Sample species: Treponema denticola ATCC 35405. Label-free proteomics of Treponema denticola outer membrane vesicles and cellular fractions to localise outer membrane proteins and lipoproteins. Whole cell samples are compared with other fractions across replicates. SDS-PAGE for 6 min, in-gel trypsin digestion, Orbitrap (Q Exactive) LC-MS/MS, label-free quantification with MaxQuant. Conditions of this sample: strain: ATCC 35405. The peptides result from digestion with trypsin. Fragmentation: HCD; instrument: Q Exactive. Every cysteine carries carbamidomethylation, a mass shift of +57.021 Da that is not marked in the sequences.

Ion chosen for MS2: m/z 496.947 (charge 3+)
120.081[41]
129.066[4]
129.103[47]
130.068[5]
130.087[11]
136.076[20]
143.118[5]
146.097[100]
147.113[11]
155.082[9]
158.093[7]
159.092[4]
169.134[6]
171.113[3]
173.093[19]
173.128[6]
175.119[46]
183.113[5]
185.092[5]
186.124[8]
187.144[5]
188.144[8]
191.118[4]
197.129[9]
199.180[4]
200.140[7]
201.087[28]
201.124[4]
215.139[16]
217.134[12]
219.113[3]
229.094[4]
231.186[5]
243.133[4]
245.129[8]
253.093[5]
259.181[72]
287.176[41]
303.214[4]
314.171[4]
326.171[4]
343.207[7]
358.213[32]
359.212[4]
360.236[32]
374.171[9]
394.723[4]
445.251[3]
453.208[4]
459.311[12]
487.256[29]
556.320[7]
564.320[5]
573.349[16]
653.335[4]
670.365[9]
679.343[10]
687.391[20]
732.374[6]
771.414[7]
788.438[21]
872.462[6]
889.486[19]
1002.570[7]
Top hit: [Delta:H(2)C(2)]-IFAELTTNNVGKR, probability 90%
Modifications: an acetaldehyde adduct on the N-terminus | Calculated mass: 1487.8096 Da | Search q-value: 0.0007 | Taxon: Treponema denticola | Observed mass: 1487.819 Da | Order not shown by the fragments: I1-F2, N9-V10
Annotated peaks:
120.08 F immonium
158.09 y1-NH3
173.09 int. AE-CO
175.12 y1
186.12 int. GK
187.14 int. LT-CO
191.12 int. FA-CO
197.13 int. LT-H2O
201.09 int. AE
215.14 int. LT
219.11 int. FA
229.09 int. NN
243.13 int. EL
259.18 a2
287.18 b2
303.21 y2
314.17 int. AEL
343.21 y3-NH3
358.21 b3
360.24 y3
394.72 y7^2+
445.25 y8^2+
487.26 b4
556.32 y5-NH3
573.35 y5
670.37 y6-NH3
687.39 y6
771.41 y7-NH3
788.44 y7
872.46 y8-NH3
889.49 y8
1002.57 y9